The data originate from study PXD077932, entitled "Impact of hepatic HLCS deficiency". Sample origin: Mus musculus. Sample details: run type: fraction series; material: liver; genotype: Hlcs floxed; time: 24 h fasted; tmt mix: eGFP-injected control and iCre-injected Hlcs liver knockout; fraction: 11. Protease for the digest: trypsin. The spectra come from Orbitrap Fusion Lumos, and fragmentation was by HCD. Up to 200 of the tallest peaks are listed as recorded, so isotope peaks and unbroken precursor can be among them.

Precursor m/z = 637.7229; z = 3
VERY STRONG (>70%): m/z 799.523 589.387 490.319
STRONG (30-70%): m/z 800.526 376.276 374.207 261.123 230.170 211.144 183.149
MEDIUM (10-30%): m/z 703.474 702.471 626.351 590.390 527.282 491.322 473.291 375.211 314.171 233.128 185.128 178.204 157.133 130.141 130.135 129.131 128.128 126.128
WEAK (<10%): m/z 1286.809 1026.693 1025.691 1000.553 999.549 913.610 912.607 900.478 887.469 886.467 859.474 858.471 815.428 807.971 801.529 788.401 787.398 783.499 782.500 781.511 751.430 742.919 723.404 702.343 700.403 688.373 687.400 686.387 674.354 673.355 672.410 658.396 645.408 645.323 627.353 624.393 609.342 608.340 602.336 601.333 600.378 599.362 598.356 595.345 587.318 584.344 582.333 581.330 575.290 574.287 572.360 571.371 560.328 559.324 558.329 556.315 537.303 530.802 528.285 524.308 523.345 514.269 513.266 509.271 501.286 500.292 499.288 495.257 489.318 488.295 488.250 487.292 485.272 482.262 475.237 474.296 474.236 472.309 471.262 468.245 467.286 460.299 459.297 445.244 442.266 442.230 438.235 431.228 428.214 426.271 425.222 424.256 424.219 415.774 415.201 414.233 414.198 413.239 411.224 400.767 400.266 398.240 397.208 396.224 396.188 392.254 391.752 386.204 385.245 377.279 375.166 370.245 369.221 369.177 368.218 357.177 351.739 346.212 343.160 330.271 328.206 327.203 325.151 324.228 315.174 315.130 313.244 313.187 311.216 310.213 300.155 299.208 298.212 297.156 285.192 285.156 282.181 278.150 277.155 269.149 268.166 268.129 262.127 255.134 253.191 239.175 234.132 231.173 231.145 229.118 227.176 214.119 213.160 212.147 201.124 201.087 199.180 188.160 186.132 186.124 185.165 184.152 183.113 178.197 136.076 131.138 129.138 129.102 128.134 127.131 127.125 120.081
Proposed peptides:
1. IAEVGGVPYLLPLVNK(tmt), 99%
PTMs: a TMT 6/10/11-plex tag on K16
Elemental formula: C88[13C]4H152N19[15N]O23
Calculated monoisotopic mass: 1910.1444 Da
Mass error: +1.3 ppm
Explained intensity: 82%
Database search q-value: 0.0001
Measured neutral mass: 1910.147 Da
Residues the ladder does not order: I1-A2
Fragment assignments:
799.523 y5
490.319 y2
589.387 y3
800.526 y5 13C
183.149 LP-28 internal
374.207 PYL internal
261.123 PY internal
230.170 intact tag
211.144 LP internal
376.276 y1
702.471 y4
590.390 y3 13C
491.322 y2 13C
233.128 PY-28 internal
185.128 b2
626.351 b7
126.128 tag reporter
314.171 b3
703.474 y4 13C
130.135 tag reporter
130.141 tag reporter
527.282 b6
473.291 y2-17
157.133 a2
128.128 tag reporter
375.211 PYL internal 13C
129.131 tag reporter
127.131 tag reporter
131.138 tag reporter
129.138 tag reporter
400.266 y5^2+
598.356 a7
127.125 tag reporter
627.353 b7 13C
136.076 imm. Y
128.134 tag reporter
487.292 PYLL internal
214.119 VN internal
201.087 AE internal
887.469 b9 13C
377.279 y1 13C
886.467 b9
400.767 y5^2+ 13C
912.607 y6
262.127 PY internal 13C
499.288 a6
913.610 y6 13C
528.285 b6 13C
782.500 y5-17
310.213 PLV internal
184.152 LP-28 internal 13C
801.529 y5 13C2
327.203 LVN internal
212.147 LP internal 13C
300.155 AEV internal
783.499 y5-17 13C
413.239 b4
488.295 PYLL internal 13C
231.173 intact tag 13C
858.471 a9
599.362 a7 13C
313.187 VGGV internal
185.165 LV-28 internal
186.132 b2 13C
315.174 b3 13C
234.132 PY-28 internal 13C
723.404 b8
213.160 LV internal
474.296 y2-17 13C
343.160 EVGG internal
608.340 b7-18
357.177 AEVG internal
229.118 EV internal
859.474 a9 13C
572.360 y3-17
509.271 b6-18
201.124 EV-28 internal
199.180 LL-28 internal
186.124 VN-28 internal
999.549 b10
472.309 y2-18
385.245 a4
227.176 LL internal
424.256 PLVN internal
584.344 PYLLP internal
277.155 YL internal
609.342 b7-18 13C
311.216 PLV internal 13C
324.228 LLP internal
500.292 a6 13C
328.206 LVN internal 13C
1025.691 y7
351.739 y4^2+
391.752 y5-17^2+